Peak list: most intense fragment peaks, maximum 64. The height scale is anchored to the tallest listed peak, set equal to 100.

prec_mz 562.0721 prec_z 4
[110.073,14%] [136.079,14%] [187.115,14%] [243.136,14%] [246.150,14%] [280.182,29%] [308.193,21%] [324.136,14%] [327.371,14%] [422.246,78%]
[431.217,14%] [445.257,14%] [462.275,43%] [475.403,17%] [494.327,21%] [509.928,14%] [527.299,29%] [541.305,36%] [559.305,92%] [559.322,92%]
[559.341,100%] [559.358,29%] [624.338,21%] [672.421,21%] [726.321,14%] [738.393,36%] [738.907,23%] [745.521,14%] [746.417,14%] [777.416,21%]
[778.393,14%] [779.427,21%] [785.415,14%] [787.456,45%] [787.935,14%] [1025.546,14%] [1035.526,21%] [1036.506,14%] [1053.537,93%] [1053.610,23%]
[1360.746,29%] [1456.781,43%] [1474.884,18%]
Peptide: QLHNRQIYPPINVLPSLSR (0.90)
Modified residues: none
Chemical formula: C101H165N31O27
Error: +4.5 ppm
Explained intensity: 50%
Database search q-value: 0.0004
Order not fixed by the main ion series: Q1-Q6, I7-Y8, N12-V13, S16-R19
Marked peaks:
- b8, 1053.537
- y5, 559.322
- internal PPIN, 422.246
- b13^2+, 787.456
- y4, 462.275
- b12-H2O, 1456.781
- y5-H2O, 541.305
- b8^2+, 527.299
- b11, 1360.746
- b10^2+, 624.338
- y6, 672.421
- b6, 777.416
- b8-H2O, 1035.526
- imm(H), 110.073
- imm(Y), 136.079
- b8-NH3, 1036.506
- y4-NH3, 445.257

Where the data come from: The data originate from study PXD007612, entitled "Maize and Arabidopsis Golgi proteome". Species in the dataset: Arabidopsis thaliana and Zea mays. Proteolysis: trypsin. Which instrument? TripleTOF 5600.